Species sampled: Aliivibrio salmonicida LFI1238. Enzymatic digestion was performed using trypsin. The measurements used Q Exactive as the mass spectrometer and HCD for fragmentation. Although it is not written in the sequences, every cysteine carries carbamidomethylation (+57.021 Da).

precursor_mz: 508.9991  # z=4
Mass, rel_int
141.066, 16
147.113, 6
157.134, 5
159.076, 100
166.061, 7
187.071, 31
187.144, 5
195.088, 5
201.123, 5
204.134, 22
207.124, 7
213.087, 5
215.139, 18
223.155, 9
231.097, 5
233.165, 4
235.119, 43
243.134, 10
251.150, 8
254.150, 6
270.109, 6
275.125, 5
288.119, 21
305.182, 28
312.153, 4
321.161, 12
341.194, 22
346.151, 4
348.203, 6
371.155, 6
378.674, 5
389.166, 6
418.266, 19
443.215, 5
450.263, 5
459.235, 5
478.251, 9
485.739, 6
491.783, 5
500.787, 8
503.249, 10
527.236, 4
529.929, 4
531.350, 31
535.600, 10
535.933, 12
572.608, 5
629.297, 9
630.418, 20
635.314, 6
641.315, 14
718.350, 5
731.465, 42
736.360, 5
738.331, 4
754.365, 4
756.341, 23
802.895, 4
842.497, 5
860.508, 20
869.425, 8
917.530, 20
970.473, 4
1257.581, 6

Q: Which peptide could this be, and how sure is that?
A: DALEPHISAETLDYHHGK
Match confidence: 99%
Also possible: -

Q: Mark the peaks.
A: 147.11 = y1, 159.08 = a2, 187.07 = b2, 204.13 = y2, 270.11 = SAE-18 internal, 288.12 = SAE internal, 321.16 = y5^2, 341.19 = y3, 348.20 = PHI internal, 378.67 = y6^2, 389.17 = SAET internal, 478.25 = y4, 485.74 = y8^2, 503.25 = y13^3, 535.60 = y14^3, 535.93 = y14^3 13C, 629.30 = y11^2, 635.31 = PHISAE internal, 641.32 = y5, 738.33 = y6-18, 754.37 = y13^2, 756.34 = y6, 802.90 = y14^2, 869.43 = y7, 970.47 = y8, 1257.58 = y11

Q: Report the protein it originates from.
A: Superoxide dismutase (sodB, B6ENP9), residues 13 to 30.

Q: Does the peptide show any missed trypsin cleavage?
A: No missed sites.